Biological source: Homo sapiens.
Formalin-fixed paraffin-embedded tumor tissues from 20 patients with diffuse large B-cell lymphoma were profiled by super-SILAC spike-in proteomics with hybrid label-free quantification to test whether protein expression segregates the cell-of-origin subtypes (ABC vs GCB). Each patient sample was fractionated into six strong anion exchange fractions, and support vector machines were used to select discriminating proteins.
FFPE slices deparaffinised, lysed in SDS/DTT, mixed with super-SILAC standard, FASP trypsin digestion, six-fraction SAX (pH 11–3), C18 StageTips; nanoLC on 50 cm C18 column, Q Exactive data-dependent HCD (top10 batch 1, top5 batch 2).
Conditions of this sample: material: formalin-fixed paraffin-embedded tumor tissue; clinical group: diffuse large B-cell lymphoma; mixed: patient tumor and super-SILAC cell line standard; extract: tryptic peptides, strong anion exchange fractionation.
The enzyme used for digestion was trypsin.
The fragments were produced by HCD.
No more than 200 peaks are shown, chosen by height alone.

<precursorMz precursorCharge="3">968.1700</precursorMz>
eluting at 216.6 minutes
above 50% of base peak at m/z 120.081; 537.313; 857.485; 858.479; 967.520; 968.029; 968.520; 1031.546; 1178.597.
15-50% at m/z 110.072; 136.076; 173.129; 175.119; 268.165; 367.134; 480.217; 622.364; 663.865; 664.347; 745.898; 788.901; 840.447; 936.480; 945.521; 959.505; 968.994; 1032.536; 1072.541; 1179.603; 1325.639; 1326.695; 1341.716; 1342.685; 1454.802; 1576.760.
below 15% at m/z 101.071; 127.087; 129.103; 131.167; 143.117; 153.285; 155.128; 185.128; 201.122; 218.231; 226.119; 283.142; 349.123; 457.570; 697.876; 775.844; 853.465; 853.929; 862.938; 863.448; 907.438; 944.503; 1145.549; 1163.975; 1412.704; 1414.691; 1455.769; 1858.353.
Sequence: LSRPPAPPPGDLQYSFFSSPSLANSIR selected as M+1 - strong, 90%
Modified residues: none | Calculated monoisotopic mass: 2900.4821 Da | Backbone bonds with an ion: 10 of 26 | Protein's organism: Homo sapiens | Order not fixed by the main ion series: L1-S2, R3-A6, P7-Q13, P20-I26
Fragment annotation:
y8 857.49
y10 1031.55
immonium F 120.08
y11 1178.60
immonium Y 136.08
b6 622.36
a2 173.13
b13^2 663.87
y11 isotope 1179.60
b15^2 788.90
y25-NH3^2 1342.69
b13 1326.70
y8-NH3 840.45
y1 175.12
immonium Q 101.07
b16-NH3^2 853.93
y9 944.50
y13 1412.70
b2 201.12
internal LA 185.13